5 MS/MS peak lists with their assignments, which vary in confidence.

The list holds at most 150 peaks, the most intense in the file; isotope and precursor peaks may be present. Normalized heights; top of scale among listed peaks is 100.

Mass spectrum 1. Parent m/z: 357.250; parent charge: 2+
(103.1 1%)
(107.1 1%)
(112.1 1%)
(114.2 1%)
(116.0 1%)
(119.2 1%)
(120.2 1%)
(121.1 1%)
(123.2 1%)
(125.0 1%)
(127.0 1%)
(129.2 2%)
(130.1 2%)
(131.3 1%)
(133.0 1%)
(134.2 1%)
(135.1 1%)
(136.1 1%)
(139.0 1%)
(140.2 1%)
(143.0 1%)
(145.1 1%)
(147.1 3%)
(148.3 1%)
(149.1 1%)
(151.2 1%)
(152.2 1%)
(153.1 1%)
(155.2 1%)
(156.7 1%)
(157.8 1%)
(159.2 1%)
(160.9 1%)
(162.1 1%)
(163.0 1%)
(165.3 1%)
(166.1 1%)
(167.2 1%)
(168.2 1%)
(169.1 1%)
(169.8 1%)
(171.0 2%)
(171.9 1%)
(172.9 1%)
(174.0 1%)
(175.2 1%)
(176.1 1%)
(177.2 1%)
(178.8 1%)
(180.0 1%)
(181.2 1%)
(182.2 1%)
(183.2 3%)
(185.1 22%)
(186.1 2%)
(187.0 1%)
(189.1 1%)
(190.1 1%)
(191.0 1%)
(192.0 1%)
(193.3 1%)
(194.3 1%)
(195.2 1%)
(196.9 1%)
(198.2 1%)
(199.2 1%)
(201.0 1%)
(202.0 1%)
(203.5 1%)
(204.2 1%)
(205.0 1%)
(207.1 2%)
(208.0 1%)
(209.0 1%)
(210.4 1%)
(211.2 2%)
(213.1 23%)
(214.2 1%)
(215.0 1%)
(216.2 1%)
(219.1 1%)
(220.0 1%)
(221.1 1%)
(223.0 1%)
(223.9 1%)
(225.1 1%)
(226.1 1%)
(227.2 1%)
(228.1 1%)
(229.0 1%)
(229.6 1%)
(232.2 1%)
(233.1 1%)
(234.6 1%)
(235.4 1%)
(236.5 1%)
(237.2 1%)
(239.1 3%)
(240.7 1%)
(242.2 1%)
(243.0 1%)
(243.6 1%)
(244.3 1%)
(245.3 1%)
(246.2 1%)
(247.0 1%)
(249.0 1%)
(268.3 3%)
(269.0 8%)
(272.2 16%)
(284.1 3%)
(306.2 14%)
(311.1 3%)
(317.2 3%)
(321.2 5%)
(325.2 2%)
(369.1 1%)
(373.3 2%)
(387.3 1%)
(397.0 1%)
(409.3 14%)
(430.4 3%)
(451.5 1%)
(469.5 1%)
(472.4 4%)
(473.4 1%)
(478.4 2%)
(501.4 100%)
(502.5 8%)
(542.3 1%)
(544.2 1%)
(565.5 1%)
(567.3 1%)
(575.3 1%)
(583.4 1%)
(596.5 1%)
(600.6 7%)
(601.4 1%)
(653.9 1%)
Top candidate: LVALGIK
Chance of being right: 75%
Runners-up: n/a
What each peak is:
129.2  y1-H2O
147.1  y1
185.1  a2
213.1  b2
284.1  b3
317.2  y3
430.4  y4
501.4  y5
502.5  y5 isotope
600.6  y6
601.4  y6 isotope

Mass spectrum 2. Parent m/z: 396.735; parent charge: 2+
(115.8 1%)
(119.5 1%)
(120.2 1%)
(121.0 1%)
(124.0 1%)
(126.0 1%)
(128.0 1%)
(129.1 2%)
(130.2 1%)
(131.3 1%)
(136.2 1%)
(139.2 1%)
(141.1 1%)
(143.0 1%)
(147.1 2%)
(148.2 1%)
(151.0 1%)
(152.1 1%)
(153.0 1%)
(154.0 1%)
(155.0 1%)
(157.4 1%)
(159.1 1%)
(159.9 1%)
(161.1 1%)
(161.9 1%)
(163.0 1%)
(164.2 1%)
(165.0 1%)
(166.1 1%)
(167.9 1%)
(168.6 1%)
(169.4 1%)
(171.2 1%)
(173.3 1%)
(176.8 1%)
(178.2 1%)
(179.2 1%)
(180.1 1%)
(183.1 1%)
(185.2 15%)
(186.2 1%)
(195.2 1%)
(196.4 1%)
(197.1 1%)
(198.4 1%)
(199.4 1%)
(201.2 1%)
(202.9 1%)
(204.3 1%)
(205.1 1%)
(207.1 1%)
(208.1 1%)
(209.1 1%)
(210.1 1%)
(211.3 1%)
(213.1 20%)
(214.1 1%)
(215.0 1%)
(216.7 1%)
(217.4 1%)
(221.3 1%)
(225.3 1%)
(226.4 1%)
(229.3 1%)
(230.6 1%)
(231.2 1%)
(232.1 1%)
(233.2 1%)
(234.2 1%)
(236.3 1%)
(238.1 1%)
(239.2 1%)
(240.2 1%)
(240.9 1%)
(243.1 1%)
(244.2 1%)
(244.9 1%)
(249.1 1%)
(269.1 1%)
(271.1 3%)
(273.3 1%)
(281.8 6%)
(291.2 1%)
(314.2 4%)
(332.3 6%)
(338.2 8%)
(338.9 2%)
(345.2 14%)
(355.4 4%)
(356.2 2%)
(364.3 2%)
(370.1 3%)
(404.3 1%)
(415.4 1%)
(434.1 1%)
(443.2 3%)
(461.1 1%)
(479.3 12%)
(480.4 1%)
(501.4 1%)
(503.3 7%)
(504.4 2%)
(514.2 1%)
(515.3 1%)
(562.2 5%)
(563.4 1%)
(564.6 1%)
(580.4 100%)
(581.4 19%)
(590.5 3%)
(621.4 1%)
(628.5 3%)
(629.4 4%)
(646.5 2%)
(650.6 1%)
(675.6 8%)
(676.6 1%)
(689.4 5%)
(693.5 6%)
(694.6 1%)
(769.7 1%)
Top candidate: VLTFGQK
Chance of being right: 90%
Runners-up: n/a
Modified residues: none; Bond coverage: 4 of 6; Order not fixed by the main ion series: G5-K7
What each peak is:
129.1  y1-H2O
185.2  a2
213.1  b2
281.8  y5-H2O++
332.3  y3
338.2  y6-H2O++
479.3  y4
480.4  y4 isotope
580.4  y5
581.4  y5 isotope
628.5  b6-H2O
629.4  b6-NH3
675.6  y6-H2O
676.6  y6-H2O isotope
693.5  y6
694.6  y6 isotope

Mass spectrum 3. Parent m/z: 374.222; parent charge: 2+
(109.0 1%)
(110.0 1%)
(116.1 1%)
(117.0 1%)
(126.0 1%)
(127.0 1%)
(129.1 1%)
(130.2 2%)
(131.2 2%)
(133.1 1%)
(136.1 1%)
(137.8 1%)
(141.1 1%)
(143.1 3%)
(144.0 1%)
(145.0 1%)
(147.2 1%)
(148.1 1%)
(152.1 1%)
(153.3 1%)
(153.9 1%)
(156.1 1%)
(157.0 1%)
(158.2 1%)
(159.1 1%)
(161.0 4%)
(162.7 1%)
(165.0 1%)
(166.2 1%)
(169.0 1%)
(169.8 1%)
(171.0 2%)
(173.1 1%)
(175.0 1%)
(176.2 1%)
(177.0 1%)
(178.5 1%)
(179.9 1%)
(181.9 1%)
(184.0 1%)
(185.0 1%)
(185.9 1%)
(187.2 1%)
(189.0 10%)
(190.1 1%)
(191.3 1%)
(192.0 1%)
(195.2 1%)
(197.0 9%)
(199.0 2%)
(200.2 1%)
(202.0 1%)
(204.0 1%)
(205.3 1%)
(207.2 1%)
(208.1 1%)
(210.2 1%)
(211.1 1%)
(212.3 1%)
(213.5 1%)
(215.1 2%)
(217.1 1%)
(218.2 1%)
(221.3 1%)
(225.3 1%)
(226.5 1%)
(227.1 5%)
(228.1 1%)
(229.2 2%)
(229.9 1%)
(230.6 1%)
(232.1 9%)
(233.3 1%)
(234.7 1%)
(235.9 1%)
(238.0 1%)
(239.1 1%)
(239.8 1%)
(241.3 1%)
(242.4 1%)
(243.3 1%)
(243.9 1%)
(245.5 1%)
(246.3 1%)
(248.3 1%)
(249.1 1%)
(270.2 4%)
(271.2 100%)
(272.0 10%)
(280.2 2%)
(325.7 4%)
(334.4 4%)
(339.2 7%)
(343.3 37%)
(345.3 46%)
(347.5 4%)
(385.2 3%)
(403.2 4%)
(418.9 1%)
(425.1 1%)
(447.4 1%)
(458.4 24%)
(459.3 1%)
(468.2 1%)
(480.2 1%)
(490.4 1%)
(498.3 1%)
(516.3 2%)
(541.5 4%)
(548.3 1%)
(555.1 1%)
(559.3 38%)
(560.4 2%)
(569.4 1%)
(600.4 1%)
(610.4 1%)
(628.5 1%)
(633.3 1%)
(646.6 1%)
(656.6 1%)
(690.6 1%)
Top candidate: TSTIIGR
Chance of being right: 70%
Runners-up: n/a
What each peak is:
161.0  a2
171.0  b2-H2O
189.0  b2
232.1  y2
271.2  y5-H2O++
280.2  y5++
345.3  y3
385.2  b4-H2O
403.2  b4
458.4  y4
459.3  y4 isotope
541.5  y5-H2O
559.3  y5
560.4  y5 isotope

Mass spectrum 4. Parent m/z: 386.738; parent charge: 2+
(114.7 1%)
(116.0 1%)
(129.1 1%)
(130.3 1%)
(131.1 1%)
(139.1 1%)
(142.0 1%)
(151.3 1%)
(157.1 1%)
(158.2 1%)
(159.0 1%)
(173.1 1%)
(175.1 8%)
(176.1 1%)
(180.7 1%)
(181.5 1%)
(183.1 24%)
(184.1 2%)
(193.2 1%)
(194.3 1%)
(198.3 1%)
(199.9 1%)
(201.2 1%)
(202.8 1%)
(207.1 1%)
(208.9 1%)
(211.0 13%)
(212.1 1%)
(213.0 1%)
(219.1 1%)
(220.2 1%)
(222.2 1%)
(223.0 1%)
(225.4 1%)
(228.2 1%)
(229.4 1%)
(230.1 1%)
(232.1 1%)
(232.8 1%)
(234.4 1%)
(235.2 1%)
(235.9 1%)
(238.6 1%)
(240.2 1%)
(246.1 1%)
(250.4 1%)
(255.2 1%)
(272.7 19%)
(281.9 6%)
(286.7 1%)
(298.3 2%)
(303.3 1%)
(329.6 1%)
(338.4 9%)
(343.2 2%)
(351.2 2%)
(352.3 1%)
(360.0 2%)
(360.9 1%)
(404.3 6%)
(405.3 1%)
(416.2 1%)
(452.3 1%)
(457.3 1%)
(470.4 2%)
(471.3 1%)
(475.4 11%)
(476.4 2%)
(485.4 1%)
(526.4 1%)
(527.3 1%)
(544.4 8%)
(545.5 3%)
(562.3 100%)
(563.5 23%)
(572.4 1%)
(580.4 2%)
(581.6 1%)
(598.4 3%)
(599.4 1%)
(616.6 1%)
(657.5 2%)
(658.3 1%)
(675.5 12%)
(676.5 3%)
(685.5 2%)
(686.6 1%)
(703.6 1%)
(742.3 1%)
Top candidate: unknown

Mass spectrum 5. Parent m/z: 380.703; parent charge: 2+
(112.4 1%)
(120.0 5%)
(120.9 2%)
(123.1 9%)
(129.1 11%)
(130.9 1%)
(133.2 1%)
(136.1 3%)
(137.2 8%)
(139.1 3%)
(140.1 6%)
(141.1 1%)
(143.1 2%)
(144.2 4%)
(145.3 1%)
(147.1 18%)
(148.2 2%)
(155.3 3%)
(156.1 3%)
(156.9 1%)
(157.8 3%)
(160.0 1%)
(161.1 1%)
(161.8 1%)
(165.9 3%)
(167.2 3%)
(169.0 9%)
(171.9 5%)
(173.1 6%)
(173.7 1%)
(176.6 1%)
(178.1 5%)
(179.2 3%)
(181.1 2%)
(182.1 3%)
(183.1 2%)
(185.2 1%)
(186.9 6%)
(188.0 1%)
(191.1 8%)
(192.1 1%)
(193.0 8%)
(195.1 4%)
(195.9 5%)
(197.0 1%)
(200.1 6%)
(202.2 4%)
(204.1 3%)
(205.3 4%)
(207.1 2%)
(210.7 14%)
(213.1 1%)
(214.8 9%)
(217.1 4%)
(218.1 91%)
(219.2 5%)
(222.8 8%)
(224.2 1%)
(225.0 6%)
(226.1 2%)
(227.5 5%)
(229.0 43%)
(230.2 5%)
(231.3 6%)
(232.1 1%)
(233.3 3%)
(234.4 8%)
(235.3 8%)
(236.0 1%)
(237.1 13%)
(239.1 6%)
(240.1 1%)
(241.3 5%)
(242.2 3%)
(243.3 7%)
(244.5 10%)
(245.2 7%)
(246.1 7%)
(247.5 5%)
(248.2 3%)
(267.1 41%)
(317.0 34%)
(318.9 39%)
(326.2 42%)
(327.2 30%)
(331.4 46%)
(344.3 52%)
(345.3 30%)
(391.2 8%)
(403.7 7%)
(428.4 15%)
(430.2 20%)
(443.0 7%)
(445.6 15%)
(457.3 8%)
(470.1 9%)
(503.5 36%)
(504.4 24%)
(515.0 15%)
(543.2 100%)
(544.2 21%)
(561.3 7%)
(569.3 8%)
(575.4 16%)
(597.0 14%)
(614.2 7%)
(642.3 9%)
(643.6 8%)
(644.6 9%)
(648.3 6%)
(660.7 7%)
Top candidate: [-17.0265]-QGFNLAK
Chance of being right: 75%
Runners-up: n/a
What each peak is:
129.1  y1-H2O
147.1  y1
169.0  b2
218.1  y2
331.4  y3
428.4  y4-NH3
430.2  b4
543.2  b5
544.2  b5 isotope
575.4  y5-NH3

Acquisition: The sample material stems from Bacillus subtilis subsp. subtilis str. 168. Conditions of this sample: strain: 168; material: cells; medium: LB; extract: anti-FLAG affinity pull-down, in-gel tryptic digest. Digestion protease: trypsin. MS instrument: Q Exactive Plus. Fragment m/z values are accurate only to about 0.5.